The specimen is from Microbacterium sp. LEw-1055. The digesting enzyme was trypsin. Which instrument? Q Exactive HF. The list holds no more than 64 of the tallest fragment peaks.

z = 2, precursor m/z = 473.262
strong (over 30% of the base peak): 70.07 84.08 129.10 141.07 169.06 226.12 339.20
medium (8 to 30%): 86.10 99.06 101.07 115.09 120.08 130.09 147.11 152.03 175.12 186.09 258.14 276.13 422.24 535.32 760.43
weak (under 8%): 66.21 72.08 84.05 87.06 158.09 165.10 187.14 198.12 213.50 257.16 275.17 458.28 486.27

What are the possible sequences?
ANPQLFQK, very high, 99%

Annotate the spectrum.
70.07 is imm. P | 84.05 is imm. Q-17 | 84.08 is imm. K-17 | 86.10 is imm. L/I | 87.06 is imm. N | 101.07 is imm. Q | 120.08 is imm. F | 129.10 is y1-18 | 130.09 is y1-17 | 147.11 is y1 | 158.09 is a2 | 169.06 is b2-17 | 186.09 is b2 | 198.12 is PQ-28 internal | 226.12 is PQ internal | 257.16 is y2-18 | 258.14 is y2-17 | 275.17 is y2 | 276.13 is FQ internal | 339.20 is PQL internal | 422.24 is y3 | 486.27 is PQLF internal | 535.32 is y4 | 760.43 is y6